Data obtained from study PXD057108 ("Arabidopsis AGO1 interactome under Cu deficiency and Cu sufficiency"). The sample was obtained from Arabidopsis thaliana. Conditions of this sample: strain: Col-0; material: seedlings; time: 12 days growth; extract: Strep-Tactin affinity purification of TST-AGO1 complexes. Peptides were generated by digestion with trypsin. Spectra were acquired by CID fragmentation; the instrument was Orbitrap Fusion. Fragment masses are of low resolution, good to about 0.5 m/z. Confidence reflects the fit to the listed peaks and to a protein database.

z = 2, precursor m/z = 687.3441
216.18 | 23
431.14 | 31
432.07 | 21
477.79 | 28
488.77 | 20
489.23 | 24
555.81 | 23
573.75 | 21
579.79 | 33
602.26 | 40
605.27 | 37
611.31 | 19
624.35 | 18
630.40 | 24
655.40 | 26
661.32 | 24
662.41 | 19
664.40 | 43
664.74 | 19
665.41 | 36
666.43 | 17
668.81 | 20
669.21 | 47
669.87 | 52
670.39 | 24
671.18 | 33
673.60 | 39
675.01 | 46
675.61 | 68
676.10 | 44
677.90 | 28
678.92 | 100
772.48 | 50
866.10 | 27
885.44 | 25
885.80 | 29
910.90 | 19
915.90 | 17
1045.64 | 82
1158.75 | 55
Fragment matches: {"y6": 772.48, "y7 +L": 885.80, "y8 +C(+57.02)": 1045.64, "y9 +I": 1158.75, "y9²⁺": 579.79, "b2 +SQ": 216.18, "b4 +IC(+57.02)": 489.23, "b5 +L": 602.26}
Plausible peptides:
1. SQIC(+57.02)LSFYEVK (0.90)
Mods: carbamidomethylation on C4; Chemical formula: C62H96N14O19S; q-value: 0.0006; Measured neutral mass: 1372.674 Da